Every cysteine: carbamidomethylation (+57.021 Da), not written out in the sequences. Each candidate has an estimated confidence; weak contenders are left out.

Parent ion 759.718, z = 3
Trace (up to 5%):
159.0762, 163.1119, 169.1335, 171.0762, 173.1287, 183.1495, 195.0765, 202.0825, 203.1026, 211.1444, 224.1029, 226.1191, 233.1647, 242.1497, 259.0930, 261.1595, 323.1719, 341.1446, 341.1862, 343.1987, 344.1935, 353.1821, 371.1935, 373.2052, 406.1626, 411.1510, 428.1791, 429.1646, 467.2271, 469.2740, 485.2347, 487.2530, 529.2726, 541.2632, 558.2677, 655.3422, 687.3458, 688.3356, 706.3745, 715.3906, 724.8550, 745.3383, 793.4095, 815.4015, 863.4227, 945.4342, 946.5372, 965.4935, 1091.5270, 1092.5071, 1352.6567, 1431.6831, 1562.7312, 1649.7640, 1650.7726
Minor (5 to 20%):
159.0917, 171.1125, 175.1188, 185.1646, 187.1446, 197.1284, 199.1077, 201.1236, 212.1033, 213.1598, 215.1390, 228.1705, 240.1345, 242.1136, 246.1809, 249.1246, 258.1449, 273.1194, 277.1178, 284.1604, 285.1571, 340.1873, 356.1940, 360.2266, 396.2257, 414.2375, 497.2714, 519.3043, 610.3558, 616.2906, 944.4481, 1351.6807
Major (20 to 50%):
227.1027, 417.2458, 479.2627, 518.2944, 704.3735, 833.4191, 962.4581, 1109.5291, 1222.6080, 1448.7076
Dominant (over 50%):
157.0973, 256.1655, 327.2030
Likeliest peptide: (carb)-IVASTLSNPELFEEWTGNVK
Estimated confidence: high, 99%
Modifications: carbamylation on the N-terminus | Formula: C102H157N25O34 | Monoisotopic mass: 2276.1325 Da | Matched intensity: 79% | Cleavages seen: 16 of 19 | Protein's organism: Homo sapiens | Observed mass: 2276.132 Da | Order not shown by the fragments: T5-L6, P9-E10, V19-K20
Peaks accounted for:
157.0973 → b1
159.0762 → int AS
159.0917 → imm(W)
171.1125 → int VA
173.1287 → int LS-28
187.1446 → int TL-28
197.1284 → int TL-18
199.1077 → int PE-28
201.1236 → int LS
202.0825 → int SN
212.1033 → int NP
215.1390 → int TL
227.1027 → int PE
228.1705 → a2
233.1647 → int LF-28
240.1345 → int VAS-18
246.1809 → y2
249.1246 → int FE-28
256.1655 → b2
258.1449 → int VAS
259.0930 → int EE
261.1595 → int LF
273.1194 → int TGN
277.1178 → int FE
327.2030 → b3
340.1873 → int PEL
341.1446 → int NPE
343.1987 → y3-17
360.2266 → y3
396.2257 → b4-18
406.1626 → int FEE
414.2375 → b4
417.2458 → y4
428.1791 → int SNPE
487.2530 → int PELF
497.2714 → b5-18
518.2944 → y5
610.3558 → b6-18
687.3458 → y6-17
704.3735 → y6
715.3906 → b7
724.8550 → y12(2+)
745.3383 → int PELFEE
815.4015 → y7-18
833.4191 → y7
944.4481 → y8-18
945.4342 → y8-17
962.4581 → y8
1091.5270 → y9-18
1092.5071 → y9-17
1109.5291 → y9
1222.6080 → y10
1431.6831 → y12-17
1448.7076 → y12
1562.7312 → y13
1649.7640 → y14
1650.7726 → y14+i

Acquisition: In terms of species, the sample is from Homo sapiens. Sample conditions: material: cell line; strain: JHOS4. The proteins had been digested by trypsin. The spectra were recorded with HCD fragmentation.